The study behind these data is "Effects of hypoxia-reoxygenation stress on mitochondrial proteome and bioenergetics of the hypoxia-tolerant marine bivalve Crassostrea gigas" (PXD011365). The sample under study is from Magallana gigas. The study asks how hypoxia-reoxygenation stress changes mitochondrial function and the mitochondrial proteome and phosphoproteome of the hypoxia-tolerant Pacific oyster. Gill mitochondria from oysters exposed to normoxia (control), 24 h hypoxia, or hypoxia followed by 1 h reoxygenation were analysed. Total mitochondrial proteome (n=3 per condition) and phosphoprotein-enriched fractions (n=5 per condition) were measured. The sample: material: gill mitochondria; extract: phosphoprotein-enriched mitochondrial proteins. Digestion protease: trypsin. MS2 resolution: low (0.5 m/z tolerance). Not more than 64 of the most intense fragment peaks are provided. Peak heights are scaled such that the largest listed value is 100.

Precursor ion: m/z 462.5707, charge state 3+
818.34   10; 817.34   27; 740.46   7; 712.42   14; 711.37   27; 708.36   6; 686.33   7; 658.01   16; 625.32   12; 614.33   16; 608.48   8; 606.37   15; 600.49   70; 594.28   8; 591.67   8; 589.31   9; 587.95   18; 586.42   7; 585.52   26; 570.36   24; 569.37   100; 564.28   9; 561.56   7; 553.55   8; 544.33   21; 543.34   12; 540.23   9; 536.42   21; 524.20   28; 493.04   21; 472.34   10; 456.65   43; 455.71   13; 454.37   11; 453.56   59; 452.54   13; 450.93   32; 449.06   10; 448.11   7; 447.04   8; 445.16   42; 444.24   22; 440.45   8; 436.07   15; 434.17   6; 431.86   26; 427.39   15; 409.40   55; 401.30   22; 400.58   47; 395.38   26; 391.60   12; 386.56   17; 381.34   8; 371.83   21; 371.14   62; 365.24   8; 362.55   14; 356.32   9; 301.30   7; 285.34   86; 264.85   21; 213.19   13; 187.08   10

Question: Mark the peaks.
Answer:
b2+: 187.08
y5++: 285.34
b3+: 301.30
y3+: 401.30
b7++: 409.40
prec-H2O+++: 456.65
y4+: 472.34
y8++ or b9++: 493.04
y9++: 543.34
y5+: 569.37
y5+ isotope: 570.36
y10++: 600.49
b11++: 606.37
y11++: 658.01
b6+: 686.33
b7+: 817.34
b7+ isotope: 818.34

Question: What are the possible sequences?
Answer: ADNTHFMPALLR
Probability: 99%